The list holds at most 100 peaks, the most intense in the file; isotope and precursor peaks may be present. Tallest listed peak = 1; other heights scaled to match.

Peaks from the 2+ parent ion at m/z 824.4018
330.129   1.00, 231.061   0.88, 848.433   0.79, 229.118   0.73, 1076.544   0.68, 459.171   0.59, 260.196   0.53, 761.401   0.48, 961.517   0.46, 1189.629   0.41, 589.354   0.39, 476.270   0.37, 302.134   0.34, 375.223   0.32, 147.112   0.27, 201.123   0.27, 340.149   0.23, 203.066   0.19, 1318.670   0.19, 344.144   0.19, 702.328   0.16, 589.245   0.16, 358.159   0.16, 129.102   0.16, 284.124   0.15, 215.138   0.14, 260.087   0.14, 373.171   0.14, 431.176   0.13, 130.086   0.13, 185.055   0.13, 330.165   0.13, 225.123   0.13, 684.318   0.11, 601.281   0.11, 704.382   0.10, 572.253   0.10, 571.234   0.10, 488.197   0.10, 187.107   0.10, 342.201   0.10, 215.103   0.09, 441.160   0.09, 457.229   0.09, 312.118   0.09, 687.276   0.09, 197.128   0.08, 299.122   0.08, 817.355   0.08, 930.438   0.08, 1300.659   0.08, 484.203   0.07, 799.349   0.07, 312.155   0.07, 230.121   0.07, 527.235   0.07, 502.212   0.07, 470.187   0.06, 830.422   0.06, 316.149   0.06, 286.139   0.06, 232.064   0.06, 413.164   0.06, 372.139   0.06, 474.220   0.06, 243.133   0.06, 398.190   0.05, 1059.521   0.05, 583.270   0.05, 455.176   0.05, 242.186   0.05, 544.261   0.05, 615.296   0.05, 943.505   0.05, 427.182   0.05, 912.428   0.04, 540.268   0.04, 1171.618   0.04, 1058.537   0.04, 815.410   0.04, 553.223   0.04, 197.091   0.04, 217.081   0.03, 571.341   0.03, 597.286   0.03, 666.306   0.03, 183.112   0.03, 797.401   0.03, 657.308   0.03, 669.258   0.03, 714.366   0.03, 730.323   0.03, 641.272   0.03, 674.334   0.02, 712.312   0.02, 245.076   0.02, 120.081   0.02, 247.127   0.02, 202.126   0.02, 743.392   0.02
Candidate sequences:
1. DDVELDLSGDLTDLK (near certain)
Mods: none | Molecular formula: C69H114N16O30 | Calculated mass: 1646.7887 Da | Precursor error: +0.2 ppm | Intensity explained: 83%
Fragment matches:
ion	m/z
b3	330.13
b2	231.06
y8	848.43
int(VE)	229.12
y10	1076.54
b4	459.17
y2	260.20
y7	761.40
y9	961.52
y11	1189.63
y5	589.35
y4	476.27
a3	302.13
y3	375.22
y1	147.11
int(LS)	201.12
int(ELD-H2O)	340.15
a2	203.07
y12	1318.67
int(DVE)	344.14
int(ELD)	358.16
y1-H2O	129.10
int(LT)	215.14
int(SGD)	260.09
int(DLSG)	373.17
a4	431.18
y1-NH3	130.09
int(DLT)	330.17
int(EL-H2O)	225.12
y6	704.38
b5	572.25
int(DV-CO)	187.11
int(VEL)	342.20
int(DV)	215.10
b4-H2O	441.16
int(DVEL)	457.23
b3-H2O	312.12
b6	687.28
int(LT-H2O)	197.13
y12-H2O	1300.66
int(DLT-H2O)	312.16
int(VE)+i	230.12
y8-H2O	830.42
int(DLS)	316.15
int(GDL)	286.14
b2+i	232.06
int(EL)	243.13
y10-NH3	1059.52
y2-H2O	242.19
a5	544.26
y9-H2O	943.51
y11-H2O	1171.62
y10-H2O	1058.54
int(TD)	217.08
y5-H2O	571.34
int(LS-H2O)	183.11
int(LS)+i	202.13
y7-H2O	743.39

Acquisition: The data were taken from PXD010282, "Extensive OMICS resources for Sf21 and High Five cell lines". The study covers Spodoptera frugiperda and Trichoplusia ni. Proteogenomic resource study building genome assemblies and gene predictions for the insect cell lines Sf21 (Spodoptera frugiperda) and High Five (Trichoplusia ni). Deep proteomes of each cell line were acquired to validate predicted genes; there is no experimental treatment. Sample details: strain: Sf21; material: cells; extract: tryptic peptides, high pH reversed-phase prefractionated; method: MaxQuant Andromeda peak list, HCD FTMS. Peptides were generated by digestion with trypsin. Fragment peaks have been charge-reduced to 1+ wherever their charge could be determined.